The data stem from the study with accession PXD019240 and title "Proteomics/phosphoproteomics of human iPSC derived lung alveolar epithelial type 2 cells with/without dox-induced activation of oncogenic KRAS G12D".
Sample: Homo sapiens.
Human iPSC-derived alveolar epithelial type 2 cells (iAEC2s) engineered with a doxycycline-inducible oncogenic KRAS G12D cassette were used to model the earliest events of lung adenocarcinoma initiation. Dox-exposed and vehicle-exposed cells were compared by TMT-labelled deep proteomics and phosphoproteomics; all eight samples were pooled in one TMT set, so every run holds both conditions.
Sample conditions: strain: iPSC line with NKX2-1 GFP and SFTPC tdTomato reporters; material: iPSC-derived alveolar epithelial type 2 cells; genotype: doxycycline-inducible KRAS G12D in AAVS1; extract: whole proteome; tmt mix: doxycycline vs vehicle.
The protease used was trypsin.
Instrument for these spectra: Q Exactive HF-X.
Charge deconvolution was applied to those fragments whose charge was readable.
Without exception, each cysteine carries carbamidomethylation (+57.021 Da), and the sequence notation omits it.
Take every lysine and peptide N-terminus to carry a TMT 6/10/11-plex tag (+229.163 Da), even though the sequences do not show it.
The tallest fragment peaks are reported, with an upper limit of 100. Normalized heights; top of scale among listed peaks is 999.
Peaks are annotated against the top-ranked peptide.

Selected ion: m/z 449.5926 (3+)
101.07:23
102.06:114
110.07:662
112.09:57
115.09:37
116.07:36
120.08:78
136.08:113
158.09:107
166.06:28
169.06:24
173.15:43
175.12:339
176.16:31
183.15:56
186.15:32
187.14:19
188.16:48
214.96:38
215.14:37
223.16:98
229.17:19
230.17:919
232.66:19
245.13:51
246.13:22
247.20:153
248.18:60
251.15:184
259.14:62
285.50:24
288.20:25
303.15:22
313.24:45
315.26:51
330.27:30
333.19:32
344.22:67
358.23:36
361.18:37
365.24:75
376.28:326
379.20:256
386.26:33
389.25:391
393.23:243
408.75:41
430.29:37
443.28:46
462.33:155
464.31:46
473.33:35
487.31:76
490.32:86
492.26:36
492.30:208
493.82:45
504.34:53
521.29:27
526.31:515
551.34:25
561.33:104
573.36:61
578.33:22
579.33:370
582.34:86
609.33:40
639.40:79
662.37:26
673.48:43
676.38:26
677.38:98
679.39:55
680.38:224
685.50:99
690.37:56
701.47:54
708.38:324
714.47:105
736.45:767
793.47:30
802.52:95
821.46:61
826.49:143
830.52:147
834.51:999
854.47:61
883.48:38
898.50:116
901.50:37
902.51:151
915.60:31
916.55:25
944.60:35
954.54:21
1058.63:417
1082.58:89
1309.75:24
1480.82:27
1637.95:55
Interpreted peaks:
175.12 → y1
389.25 → y3
526.31 → y4
639.40 → y5
954.54 → y8
393.23 → b1
492.30 → b2
579.33 → b3
708.38 → b4
821.46 → b5
158.09 → y1-NH3
259.14 → y2-NH3
561.33 → b3-H2O
690.37 → b4-H2O
365.24 → a1
464.31 → a2
551.34 → a3
680.38 → a4
793.47 → a5
102.06 → E immonium
110.07 → H immonium
112.09 → R-NH3 immonium
136.08 → Y immonium
230.17 → intact tag
Top hit: YVSELHLTR
Reliability: 99%
Not ruled out: none found
Mods: only the fixed ones; Molecular formula: C58[13C]4H100N15[15N]O17; Monoisotopic mass: 1345.7557 Da; Error: +0.2 ppm; Share of listed intensity explained: 43%; Bonds covered: 7 of 8; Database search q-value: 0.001; Taxon: Homo sapiens; Observed mass: 1345.756 Da